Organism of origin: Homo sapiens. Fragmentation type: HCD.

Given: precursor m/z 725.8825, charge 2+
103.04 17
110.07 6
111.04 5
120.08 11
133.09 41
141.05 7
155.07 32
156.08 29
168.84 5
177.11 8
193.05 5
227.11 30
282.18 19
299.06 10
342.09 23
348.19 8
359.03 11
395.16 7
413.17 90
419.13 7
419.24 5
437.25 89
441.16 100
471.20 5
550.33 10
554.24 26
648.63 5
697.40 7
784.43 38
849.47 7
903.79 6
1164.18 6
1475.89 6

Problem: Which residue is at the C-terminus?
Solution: It is histidine (H).

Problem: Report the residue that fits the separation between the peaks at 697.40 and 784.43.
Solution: Gap 87.03: serine (S), residue mass 87.03.

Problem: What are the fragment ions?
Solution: y1 +H at 156.08, y2 +A at 227.11, y4 +PL at 437.25, y5 +L at 550.33, y6 +F at 697.40, y7 +S at 784.43, b3 +[-17.0265]-QDD at 342.09, b4 +V at 441.16, b5 +L at 554.24, y4-H2O at 419.24, a4 at 413.17, int(PLA) at 282.18, int(ISF) at 348.19, immonium H at 110.07, immonium F at 120.08

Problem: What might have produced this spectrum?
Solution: [-17.0265]-QDDVLISFLPLAH (99%)

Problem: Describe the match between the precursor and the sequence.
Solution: A theoretical m/z of 725.8825 puts the error at 0.0 ppm.

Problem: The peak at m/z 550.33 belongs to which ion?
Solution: That peak, m/z 550.33, is y5: the last 5 residues (LPLAH), charge 1+.

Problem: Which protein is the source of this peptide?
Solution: Long-chain-fatty-acid--CoA ligase 6 (ACSL6, Q9UKU0), residues 312 to 324.